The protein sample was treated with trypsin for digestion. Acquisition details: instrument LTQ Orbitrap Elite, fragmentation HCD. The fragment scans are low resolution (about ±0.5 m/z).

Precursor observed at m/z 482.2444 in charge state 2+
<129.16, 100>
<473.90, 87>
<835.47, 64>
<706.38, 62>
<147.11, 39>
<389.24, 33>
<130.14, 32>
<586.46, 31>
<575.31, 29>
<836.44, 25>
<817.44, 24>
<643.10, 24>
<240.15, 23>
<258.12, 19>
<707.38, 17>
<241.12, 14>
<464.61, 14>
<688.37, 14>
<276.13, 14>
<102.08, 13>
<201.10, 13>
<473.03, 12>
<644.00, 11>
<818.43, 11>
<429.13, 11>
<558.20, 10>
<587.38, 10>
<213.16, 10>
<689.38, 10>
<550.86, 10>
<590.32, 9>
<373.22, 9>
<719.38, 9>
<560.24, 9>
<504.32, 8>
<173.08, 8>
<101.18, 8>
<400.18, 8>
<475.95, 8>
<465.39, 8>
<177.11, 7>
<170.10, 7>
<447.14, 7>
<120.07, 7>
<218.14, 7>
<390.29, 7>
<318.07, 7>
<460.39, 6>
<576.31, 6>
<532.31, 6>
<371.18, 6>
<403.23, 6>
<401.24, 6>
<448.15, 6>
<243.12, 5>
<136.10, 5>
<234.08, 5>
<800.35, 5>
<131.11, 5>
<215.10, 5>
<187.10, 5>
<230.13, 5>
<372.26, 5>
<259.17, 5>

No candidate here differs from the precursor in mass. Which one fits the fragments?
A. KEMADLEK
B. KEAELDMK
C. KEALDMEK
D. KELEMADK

KEMADLEK, choice A. Matching the b and y ions to the spectrum gives 12 for A, 6 for B, 8 for C and 7 for D.

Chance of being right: 99%
Peak annotations: a1 101.18, y1-H2O 129.16, y1 147.11, a2 230.13, b2-H2O 240.15, b2 258.12, y2 276.13, y3 or b3 389.24, b4 460.39, y4 504.32, y5 or b5 575.31, b6 688.37, y6 706.38, y6 isotope 707.38, b7-NH3 800.35, b7 817.44, y7 835.47, y7 isotope 836.44